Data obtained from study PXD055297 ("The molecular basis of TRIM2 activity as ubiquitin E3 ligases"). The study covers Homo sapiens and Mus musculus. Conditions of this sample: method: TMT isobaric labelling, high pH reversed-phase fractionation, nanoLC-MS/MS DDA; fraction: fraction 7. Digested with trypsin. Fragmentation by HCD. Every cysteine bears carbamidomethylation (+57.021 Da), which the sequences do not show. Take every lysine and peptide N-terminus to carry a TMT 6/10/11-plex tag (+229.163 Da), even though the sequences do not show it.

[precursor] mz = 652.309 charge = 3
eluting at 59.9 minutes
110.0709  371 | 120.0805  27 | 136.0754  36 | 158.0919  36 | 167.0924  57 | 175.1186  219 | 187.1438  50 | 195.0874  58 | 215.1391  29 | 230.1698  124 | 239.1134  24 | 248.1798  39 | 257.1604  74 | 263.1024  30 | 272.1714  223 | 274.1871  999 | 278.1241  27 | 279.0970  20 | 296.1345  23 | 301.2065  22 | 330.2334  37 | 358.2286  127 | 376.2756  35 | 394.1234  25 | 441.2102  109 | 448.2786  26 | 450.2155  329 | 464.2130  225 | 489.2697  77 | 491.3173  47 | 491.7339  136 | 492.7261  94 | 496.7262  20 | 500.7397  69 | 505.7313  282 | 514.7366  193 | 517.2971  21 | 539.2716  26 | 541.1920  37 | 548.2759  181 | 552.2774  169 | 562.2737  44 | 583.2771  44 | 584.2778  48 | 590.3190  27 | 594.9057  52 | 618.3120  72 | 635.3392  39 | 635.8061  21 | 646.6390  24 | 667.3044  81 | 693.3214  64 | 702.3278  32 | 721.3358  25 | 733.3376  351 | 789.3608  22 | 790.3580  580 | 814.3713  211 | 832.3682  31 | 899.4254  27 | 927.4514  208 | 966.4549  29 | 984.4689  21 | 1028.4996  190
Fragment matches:
* 175.1186 = y1
* 274.1871 = y2
* 552.2774 = y4
* 667.3044 = y5
* 814.3713 = y6
* 927.4514 = y7
* 1028.4996 = y8
* 358.2286 = b1
* 489.2697 = b2
* 618.3120 = b3
* 733.3376 = b4
* 790.3580 = b5
* 464.2130 = b6 2+
* 514.7366 = b7 2+
* 702.3278 = b10 2+
* 158.0919 = y1-NH3
* 257.1604 = y2-NH3
* 505.7313 = b7-H2O 2+
* 562.2737 = b8-H2O 2+
* 635.8061 = b9-H2O 2+
* 693.3214 = b10-H2O 2+
* 832.3682 = b12-H2O 2+
* 330.2334 = a1
* 590.3190 = a3
* 646.6390 = precursor-NH3 3+
* 167.0924 = internal GH-CO
* 187.1438 = internal TL-CO
* 195.0874 = internal GH
* 215.1391 = internal TL
* 239.1134 = internal HT
* 263.1024 = internal FD
* 278.1241 = internal GHT-H2O
* 279.0970 = internal DY
* 296.1345 = internal GHT
* 394.1234 = internal DYD
* 541.1920 = internal FDYD
* 110.0709 = Imm-H
* 120.0805 = Imm-F
* 136.0754 = Imm-Y
* 230.1698 = cleaved tag
Likeliest peptide: QMEDGHTLFDYDVR [99%]
Formula: C82[13C]4H128N21[15N]O28S; Explained intensity: 76%; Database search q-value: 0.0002; Protein: E3 ubiquitin-protein ligase UHRF1 (Uhrf1, Q8VDF2); Species: Mus musculus